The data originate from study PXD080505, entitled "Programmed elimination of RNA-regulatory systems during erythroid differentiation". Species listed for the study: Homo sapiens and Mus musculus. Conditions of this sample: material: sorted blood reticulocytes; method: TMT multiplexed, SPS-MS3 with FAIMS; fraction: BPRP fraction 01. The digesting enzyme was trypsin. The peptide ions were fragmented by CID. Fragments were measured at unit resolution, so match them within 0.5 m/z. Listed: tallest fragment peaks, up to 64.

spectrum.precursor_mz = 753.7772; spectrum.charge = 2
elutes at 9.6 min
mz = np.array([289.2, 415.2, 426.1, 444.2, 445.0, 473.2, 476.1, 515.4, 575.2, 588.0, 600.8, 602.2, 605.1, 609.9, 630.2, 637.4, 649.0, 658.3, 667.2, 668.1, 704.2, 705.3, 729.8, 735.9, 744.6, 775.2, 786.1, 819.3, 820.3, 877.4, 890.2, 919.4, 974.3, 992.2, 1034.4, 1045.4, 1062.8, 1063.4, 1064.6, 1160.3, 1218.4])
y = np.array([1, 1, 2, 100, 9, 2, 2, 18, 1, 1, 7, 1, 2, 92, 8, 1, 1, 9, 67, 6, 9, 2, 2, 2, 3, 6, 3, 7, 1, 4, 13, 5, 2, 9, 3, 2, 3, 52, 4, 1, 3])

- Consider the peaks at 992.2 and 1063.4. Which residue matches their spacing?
  Subtraction gives 71.2, which matches the residue mass of alanine (A) (71.0).

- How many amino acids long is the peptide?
  13 residues in total.

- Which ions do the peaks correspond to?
  444.2 = y4 | 515.4 = y5 +A | 630.2 = y6 +D | 919.4 = y8 +C[+57.0215]E | 1034.4 = y9 +D | 1218.4 = y11 +PS | 609.9 = y11^2 | 667.2 = y12^2 +D | 473.2 = b4 | 877.4 = b7 +DC[+57.0215]E | 992.2 = b8 +D | 1063.4 = b9 +A | 1160.3 = b10 +P | 600.8 = y11-18^2 | 658.3 = y12-18^2 | 974.3 = b8-18 | 1045.4 = b9-18 | 445.0 = a4 | 1064.6 = b9 M+1

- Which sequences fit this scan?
  [+42.0106]-MDPSDC[+57.0215]EDAPGDR
Match confidence: 99%
Lower-ranked matches: nothing close